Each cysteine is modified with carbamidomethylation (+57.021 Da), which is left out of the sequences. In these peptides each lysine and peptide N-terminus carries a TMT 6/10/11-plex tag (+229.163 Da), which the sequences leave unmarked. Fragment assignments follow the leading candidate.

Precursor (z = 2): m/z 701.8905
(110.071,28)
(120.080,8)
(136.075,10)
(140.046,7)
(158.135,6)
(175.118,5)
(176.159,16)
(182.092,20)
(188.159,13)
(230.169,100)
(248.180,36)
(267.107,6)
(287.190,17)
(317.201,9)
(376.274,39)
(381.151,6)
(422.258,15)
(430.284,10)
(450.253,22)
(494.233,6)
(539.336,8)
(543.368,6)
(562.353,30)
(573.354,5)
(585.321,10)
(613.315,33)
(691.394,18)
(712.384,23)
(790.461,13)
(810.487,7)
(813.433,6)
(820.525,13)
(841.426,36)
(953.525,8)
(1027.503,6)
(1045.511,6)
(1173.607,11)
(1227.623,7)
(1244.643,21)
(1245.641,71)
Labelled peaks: 376.274 -> y1; 562.353 -> y2; 691.394 -> y3; 790.461 -> y4; 953.525 -> y5; 287.190 -> b1; 450.253 -> b2; 613.315 -> b3; 712.384 -> b4; 841.426 -> b5; 1027.503 -> b6; 422.258 -> a2; 585.321 -> a3; 813.433 -> a5; 136.075 -> imm Y; 230.169 -> cleaved tag
Putative peptide: GYYVEWK (0.99)
Modifications: only the fixed ones
Chemical formula: C63[13C]8H101N11[15N]2O16
Mass error: -2.4 ppm
Matched intensity: 54%
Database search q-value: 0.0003
Stretches of unproven order: none

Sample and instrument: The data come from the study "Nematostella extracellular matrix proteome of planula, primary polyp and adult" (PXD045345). Sample: Nematostella vectensis. The sample: material: decellularized mesoglea (extracellular matrix). The digest was prepared with trypsin. Acquisition was done on Q Exactive.